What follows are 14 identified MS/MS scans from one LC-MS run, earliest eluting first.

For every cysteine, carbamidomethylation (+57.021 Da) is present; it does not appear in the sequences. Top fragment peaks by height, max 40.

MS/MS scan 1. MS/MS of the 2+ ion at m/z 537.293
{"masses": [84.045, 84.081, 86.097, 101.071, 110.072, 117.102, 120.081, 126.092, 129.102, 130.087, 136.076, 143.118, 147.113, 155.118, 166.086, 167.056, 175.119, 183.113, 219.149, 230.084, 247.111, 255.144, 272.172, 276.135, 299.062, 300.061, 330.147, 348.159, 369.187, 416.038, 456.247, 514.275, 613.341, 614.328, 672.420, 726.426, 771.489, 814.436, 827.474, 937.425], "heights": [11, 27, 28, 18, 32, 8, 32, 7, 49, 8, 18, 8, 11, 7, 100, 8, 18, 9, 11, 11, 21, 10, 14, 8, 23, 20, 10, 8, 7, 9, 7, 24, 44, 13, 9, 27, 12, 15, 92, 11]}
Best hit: VM[Oxidation]TIVQNPR (firm)
Bond coverage: 6 of 8
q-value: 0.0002
Fragment ions: {"84.045": "imm(Q-NH3)", "86.097": "imm(L/I)", "101.071": "imm(Q)", "175.119": "y1+", "183.113": "b2-CH4SO+", "247.111": "b2+", "255.144": "y2-NH3+", "272.172": "y2+", "330.147": "b3-H2O+", "348.159": "b3+", "369.187": "y3-NH3+", "514.275": "y4+", "613.341": "y5+", "726.426": "y6+", "827.474": "y7+"}

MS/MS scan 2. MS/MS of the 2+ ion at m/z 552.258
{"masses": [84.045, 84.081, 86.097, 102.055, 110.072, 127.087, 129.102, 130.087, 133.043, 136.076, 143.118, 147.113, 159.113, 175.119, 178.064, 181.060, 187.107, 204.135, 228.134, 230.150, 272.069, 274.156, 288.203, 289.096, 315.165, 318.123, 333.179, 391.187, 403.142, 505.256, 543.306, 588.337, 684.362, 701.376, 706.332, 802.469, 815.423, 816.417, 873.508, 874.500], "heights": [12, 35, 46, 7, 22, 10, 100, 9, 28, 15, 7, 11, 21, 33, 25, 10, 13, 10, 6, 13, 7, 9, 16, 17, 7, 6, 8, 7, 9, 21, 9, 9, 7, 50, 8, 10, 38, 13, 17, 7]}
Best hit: CQNPVGLCR (firm)
Bond coverage: 4 of 8
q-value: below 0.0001
Fragment ions: {"84.045": "imm(Q-NH3)", "86.097": "imm(L/I)", "133.043": "a1+", "175.119": "y1+", "272.069": "b2-NH3+", "289.096": "b2+", "318.123": "y2-NH3+", "403.142": "b3+", "505.256": "y4+", "701.376": "y6+", "815.423": "y7+"}
Likely co-fragmented peptide: TKATIAALEGK [z=2] - y1+ 147.113, y2+ 204.135, b2+ 230.150, y3+ 333.179, y6+ 588.337, y8+ 802.469, y9+ 873.508

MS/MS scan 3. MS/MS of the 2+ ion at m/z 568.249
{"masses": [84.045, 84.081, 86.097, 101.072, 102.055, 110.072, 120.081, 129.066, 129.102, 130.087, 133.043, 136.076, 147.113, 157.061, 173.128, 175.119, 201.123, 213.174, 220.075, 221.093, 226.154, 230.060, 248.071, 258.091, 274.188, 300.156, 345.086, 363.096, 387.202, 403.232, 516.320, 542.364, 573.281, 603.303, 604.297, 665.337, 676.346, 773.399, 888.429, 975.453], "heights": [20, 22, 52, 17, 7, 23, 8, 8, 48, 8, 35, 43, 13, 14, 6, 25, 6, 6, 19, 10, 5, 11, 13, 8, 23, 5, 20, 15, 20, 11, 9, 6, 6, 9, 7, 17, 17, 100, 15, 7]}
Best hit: CSDPCIEVR (firm)
Bond coverage: 8 of 8
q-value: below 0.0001
Fragment ions: {"84.045": "imm(E-H2O)", "86.097": "imm(L/I)", "102.055": "imm(E)", "133.043": "a1+", "175.119": "y1+", "220.075": "a2+", "230.060": "b2-H2O+", "248.071": "b2+", "258.091": "internal PC", "274.188": "y2+", "345.086": "b3-H2O+", "363.096": "b3+", "387.202": "y6++", "403.232": "y3+", "516.320": "y4+", "676.346": "y5+", "773.399": "y6+", "888.429": "y7+", "975.453": "y8+"}

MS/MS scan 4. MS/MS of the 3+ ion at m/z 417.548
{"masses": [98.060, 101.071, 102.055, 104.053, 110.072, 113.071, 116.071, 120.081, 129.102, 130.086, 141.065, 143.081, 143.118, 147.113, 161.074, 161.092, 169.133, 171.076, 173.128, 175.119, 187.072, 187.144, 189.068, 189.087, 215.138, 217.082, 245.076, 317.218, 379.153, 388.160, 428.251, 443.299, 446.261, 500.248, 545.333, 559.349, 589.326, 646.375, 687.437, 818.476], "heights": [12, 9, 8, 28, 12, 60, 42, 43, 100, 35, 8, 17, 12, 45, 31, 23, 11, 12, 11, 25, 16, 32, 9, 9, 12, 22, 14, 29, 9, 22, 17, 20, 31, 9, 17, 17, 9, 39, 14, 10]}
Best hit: STDEMKIEGLK (firm)
Bond coverage: 7 of 10
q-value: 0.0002
Fragment ions: {"102.055": "imm(E)", "104.053": "imm(M)", "129.102": "y1-H2O+", "130.086": "y1-NH3+", "147.113": "y1+", "161.092": "a2+", "171.076": "b2-H2O+", "189.087": "b2+", "317.218": "y3+", "428.251": "y4-H2O+", "446.261": "y4+", "559.349": "y5+", "687.437": "y6+", "818.476": "y7+"}

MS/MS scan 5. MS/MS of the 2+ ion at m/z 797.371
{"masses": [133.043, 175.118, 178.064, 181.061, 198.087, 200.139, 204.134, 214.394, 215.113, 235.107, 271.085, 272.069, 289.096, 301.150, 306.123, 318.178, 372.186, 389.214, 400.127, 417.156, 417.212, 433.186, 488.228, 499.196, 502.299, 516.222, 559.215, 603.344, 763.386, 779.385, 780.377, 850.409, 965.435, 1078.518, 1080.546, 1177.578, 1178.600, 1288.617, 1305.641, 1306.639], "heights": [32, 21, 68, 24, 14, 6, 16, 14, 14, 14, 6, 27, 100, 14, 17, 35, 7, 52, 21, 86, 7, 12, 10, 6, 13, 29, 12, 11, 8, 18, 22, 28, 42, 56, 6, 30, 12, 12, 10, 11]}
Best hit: CQQVIDSCTIANGK (firm)
Bond coverage: 10 of 13
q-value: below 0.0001
Fragment ions: {"133.043": "a1+", "204.134": "y2+", "271.085": "b2-H2O+", "272.069": "b2-NH3+", "289.096": "b2+", "301.150": "y3-NH3+", "318.178": "y3+", "372.186": "y4-NH3+", "389.214": "y4+", "400.127": "b3-NH3+", "417.156": "b3+", "488.228": "a4+", "499.196": "b4-NH3+", "502.299": "y5+", "516.222": "b4+", "603.344": "y6+", "850.409": "y8+", "965.435": "y9+", "1078.518": "y10+", "1177.578": "y11+", "1288.617": "y12-NH3+", "1305.641": "y12+", "1306.639": "y12+ 13C"}

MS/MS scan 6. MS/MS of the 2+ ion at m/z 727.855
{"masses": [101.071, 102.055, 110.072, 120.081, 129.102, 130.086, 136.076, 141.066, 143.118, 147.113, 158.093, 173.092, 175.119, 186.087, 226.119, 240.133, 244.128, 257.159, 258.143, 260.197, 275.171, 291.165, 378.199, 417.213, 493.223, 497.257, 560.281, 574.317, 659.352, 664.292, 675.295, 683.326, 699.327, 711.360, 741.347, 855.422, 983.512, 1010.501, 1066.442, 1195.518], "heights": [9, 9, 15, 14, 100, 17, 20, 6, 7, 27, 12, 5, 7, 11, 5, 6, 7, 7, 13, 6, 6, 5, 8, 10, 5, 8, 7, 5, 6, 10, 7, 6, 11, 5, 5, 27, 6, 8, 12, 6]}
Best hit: [Gln->pyro-Glu]-QYGIGQNHGQEIK (good)
Bond coverage: 4 of 12
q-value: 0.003
Fragment ions: {"101.071": "imm(Q)", "102.055": "imm(E)", "110.072": "imm(H)", "129.102": "y1-H2O+", "130.086": "y1-NH3+", "136.076": "imm(Y)", "147.113": "y1+", "260.197": "y2+", "574.317": "y5+", "1010.501": "y9+", "1195.518": "b11+"}

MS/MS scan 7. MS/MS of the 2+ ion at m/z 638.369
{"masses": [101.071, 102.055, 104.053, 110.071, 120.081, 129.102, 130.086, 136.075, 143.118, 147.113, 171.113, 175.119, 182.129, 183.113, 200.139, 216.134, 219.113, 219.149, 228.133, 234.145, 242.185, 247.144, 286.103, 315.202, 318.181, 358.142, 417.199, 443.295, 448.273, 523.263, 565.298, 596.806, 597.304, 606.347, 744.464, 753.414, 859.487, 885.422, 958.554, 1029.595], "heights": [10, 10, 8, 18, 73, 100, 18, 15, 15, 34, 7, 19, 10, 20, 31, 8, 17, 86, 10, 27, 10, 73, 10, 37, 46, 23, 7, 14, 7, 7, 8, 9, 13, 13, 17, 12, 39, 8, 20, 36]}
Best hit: VFAVDSTLKPAK (firm)
Bond coverage: 7 of 11
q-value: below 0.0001
Fragment ions: {"120.081": "imm(F)", "129.102": "y1-H2O+", "130.086": "y1-NH3+", "143.118": "internal AV-CO", "147.113": "y1+", "171.113": "internal AV", "200.139": "y2-H2O+", "219.113": "internal FA", "219.149": "a2+", "242.185": "internal LK", "247.144": "b2+", "315.202": "y3+", "318.181": "b3+", "417.199": "internal DSTL", "443.295": "y4+", "744.464": "y7+", "859.487": "y8+", "958.554": "y9+", "1029.595": "y10+"}

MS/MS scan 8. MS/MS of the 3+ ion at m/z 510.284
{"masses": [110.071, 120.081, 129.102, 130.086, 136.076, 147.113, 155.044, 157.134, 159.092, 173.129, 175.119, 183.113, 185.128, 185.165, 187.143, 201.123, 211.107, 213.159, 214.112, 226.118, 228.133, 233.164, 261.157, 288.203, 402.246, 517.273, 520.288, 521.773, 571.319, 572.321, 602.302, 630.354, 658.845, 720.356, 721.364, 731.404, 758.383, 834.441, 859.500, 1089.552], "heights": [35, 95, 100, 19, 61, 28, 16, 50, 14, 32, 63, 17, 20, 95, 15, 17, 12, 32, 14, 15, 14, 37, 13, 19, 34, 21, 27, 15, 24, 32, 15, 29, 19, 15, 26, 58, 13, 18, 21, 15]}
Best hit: LVLNDDKTIDNLR (firm)
Bond coverage: 10 of 12
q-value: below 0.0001
Fragment ions: {"175.119": "y1+", "185.165": "a2+", "213.159": "b2+", "288.203": "y2+", "402.246": "y3+", "517.273": "y4+", "602.302": "y10++", "630.354": "y5+", "658.845": "y11++", "731.404": "y6+", "859.500": "y7+", "1089.552": "y9+"}

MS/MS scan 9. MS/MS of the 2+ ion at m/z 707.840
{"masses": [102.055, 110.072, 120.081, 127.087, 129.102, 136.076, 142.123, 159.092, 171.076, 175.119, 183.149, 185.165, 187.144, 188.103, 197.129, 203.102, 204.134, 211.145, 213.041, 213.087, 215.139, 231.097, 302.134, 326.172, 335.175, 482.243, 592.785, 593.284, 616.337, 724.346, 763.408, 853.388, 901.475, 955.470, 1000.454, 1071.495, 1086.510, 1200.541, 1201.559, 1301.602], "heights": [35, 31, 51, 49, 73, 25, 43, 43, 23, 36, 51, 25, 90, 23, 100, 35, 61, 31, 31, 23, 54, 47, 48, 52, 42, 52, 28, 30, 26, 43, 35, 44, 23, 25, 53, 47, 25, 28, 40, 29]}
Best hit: ITEAFENQFMGK (firm)
Bond coverage: 8 of 11
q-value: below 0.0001
Fragment ions: {"102.055": "imm(E)", "120.081": "imm(F)", "129.102": "y1-H2O+", "187.144": "a2+", "197.129": "b2-H2O+", "203.102": "internal TE-CO", "204.134": "y2+", "213.087": "internal TE-H2O", "215.139": "b2+", "231.097": "internal TE", "302.134": "internal TEA", "326.172": "b3-H2O+", "335.175": "y3+", "482.243": "y4+", "724.346": "y6+", "853.388": "y7+", "1000.454": "y8+", "1071.495": "y9+", "1200.541": "y10+"}

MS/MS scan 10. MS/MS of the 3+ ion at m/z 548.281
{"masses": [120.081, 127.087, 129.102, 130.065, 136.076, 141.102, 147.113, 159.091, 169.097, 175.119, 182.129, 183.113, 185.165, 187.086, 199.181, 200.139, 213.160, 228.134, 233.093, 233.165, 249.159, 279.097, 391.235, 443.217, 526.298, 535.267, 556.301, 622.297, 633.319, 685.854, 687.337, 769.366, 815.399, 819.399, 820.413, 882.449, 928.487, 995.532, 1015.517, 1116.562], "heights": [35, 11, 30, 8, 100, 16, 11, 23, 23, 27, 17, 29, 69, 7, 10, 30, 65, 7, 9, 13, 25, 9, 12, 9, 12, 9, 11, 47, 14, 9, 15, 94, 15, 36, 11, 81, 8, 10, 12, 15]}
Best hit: QVPAMTSLQMLHMR (good)
Bond coverage: 9 of 13
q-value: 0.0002
Fragment ions: {"175.119": "y1+", "200.139": "a2+", "228.134": "b2+", "443.217": "y3+", "556.301": "y4+", "687.337": "y5+", "815.399": "y6+", "928.487": "y7+", "1015.517": "y8+", "1116.562": "y9+"}

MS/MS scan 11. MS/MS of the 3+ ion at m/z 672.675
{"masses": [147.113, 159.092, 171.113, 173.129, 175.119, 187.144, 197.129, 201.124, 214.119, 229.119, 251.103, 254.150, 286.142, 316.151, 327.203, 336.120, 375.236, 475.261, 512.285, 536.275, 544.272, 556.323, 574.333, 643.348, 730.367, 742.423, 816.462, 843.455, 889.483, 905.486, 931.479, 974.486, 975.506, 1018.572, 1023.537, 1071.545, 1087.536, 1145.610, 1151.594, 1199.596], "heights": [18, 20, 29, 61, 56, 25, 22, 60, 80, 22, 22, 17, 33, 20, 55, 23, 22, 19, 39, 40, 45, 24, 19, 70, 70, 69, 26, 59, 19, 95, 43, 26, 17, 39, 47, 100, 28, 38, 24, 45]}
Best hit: LGM[Oxidation]ATVDIGAPMLSMHSIR (firm)
Bond coverage: 8 of 18
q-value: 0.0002
Fragment ions: {"171.113": "b2+", "175.119": "y1+", "254.150": "b3-CH4SO+", "286.142": "internal DIG", "316.151": "internal TVD", "375.236": "y3+", "536.275": "y9++", "730.367": "y6+", "843.455": "y7+", "974.486": "y8+", "1071.545": "y9+", "1199.596": "y11+"}

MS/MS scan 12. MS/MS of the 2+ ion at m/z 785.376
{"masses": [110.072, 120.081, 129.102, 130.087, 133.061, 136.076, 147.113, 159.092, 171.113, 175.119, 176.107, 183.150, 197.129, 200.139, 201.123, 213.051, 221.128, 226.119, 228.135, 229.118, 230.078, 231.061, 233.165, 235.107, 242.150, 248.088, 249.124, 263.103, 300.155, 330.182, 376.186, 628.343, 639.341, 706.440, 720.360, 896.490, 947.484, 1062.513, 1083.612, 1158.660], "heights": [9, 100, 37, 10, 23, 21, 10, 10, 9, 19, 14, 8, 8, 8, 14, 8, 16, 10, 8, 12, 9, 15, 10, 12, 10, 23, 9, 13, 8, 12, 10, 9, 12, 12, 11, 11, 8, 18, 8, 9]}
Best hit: FTDEKVNIDFLDN (firm)
Bond coverage: 6 of 12
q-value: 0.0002
Fragment ions: {"120.081": "imm(F)", "133.061": "y1+", "221.128": "a2+", "230.078": "y2-H2O+", "231.061": "y2-NH3+", "248.088": "y2+", "249.124": "b2+", "376.186": "internal IDF", "720.360": "b6+", "947.484": "b8+", "1062.513": "b9+"}

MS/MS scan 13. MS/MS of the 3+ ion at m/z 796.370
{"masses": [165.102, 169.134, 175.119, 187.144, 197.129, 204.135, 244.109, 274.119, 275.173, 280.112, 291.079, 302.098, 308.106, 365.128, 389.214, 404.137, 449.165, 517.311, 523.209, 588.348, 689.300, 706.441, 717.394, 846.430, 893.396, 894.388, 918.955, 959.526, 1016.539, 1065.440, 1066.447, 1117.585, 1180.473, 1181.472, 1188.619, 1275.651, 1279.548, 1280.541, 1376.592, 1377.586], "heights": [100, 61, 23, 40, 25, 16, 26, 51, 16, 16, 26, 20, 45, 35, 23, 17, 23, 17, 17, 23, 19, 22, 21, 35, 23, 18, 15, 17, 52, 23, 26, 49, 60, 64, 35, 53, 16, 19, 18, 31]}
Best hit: FCGWFDADLSATGLEEAKNAGK (firm)
Bond coverage: 15 of 21
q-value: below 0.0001
Fragment ions: {"204.135": "y2+", "244.109": "internal GW", "275.173": "y3+", "280.112": "a2+", "302.098": "internal DAD", "308.106": "b2+", "365.128": "b3+", "389.214": "y4+", "404.137": "internal CGW", "449.165": "internal FDAD", "517.311": "y5+", "588.348": "y6+", "717.394": "y7+", "846.430": "y8+", "918.955": "y18++", "959.526": "y9+", "1016.539": "y10+", "1117.585": "y11+", "1181.472": "b10-H2O+", "1188.619": "y12+", "1275.651": "y13+"}
Likely co-fragmented peptide: TIPVDGDFFCYTR [z=2] - y1+ 175.119, y6+ 893.396, y9+ 1180.473, y10+ 1279.548, y11+ 1376.592

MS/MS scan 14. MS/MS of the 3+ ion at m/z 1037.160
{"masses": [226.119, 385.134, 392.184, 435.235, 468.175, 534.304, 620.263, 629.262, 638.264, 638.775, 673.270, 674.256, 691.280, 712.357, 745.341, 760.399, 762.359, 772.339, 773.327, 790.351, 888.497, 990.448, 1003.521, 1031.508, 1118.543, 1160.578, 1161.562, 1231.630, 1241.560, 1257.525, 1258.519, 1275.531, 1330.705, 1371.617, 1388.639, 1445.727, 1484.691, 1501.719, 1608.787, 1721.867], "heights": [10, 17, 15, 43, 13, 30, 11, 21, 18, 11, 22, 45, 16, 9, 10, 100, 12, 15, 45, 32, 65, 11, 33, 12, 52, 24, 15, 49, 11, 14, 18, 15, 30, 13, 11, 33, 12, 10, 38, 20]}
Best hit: QYFHDVPDGDTILYDVIDDKPEVPYR (good)
Bond coverage: 14 of 25
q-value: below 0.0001
Fragment ions: {"385.134": "internal PDGD", "392.184": "internal LYD", "435.235": "y3+", "534.304": "y4+", "629.262": "b11-H2O++", "638.264": "b11++", "673.270": "b5-H2O+", "674.256": "b5-NH3+", "691.280": "b5+", "760.399": "y6+", "762.359": "a6+", "772.339": "b6-H2O+", "773.327": "b6-NH3+", "790.351": "b6+", "888.497": "y7+", "1003.521": "y8+", "1031.508": "p-NH3+++", "1118.543": "y9+", "1160.578": "y20++", "1231.630": "y10+", "1257.525": "b11-H2O+", "1258.519": "b11-NH3+", "1275.531": "b11+", "1330.705": "y11+", "1388.639": "b12+", "1445.727": "y12+", "1484.691": "b13-NH3+", "1501.719": "b13+", "1608.787": "y13+", "1721.867": "y14+"}

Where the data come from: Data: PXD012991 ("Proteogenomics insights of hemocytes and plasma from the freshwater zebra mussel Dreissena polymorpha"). The specimen is from Dreissena polymorpha. Proteins were proteolysed with trypsin. The spectra were recorded on Q Exactive.